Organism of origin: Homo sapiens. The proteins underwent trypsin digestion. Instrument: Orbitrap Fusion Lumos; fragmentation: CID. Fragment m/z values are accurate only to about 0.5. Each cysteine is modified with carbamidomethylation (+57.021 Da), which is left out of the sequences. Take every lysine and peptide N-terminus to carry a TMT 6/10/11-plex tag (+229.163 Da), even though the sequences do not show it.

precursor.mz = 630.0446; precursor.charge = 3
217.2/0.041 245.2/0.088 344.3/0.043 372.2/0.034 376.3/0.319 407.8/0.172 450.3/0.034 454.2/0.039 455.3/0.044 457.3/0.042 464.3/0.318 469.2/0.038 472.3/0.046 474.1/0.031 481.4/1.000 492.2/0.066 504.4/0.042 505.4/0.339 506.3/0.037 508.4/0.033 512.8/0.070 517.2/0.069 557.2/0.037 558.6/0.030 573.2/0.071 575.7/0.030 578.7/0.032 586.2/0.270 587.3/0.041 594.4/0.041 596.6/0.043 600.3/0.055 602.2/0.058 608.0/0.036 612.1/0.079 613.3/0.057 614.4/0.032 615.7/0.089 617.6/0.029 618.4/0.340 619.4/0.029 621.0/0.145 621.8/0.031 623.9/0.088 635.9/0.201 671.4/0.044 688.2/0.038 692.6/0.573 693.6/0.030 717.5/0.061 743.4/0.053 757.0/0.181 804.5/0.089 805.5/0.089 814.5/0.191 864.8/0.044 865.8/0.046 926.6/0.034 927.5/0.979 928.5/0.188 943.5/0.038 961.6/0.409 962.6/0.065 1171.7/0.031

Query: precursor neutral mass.
1887.112 Da, i.e. (m/z − 1.00728) × 3.

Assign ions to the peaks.
y1 (376.3) | b6 2+ (407.8) | b7-H2O 2+ (455.3) | b7 2+ (464.3) | y6 2+ (481.4) | y2 (505.4) | y2 M+1 (506.3) | b9 2+ (586.2) | y3 (618.4) | y3 M+1 (619.4) | b10 2+ (635.9) | b11 2+ (692.6) | y4 (717.5) | b5 (743.4) | b12 2+ (757.0) | b6 (814.5) | b7 (927.5) | b7 M+1 (928.5) | y6 (961.6) | y6 M+1 (962.6) | b9 (1171.7)

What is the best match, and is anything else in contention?
1. PSSIEAIPFVIEK [99%]

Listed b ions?
b5, b6, b7, b9, b10, b11 and b12.

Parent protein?
2-hydroxyacyl-CoA lyase 1 (HACL1, Q9UJ83), residues 141 to 153.

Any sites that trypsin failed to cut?
No.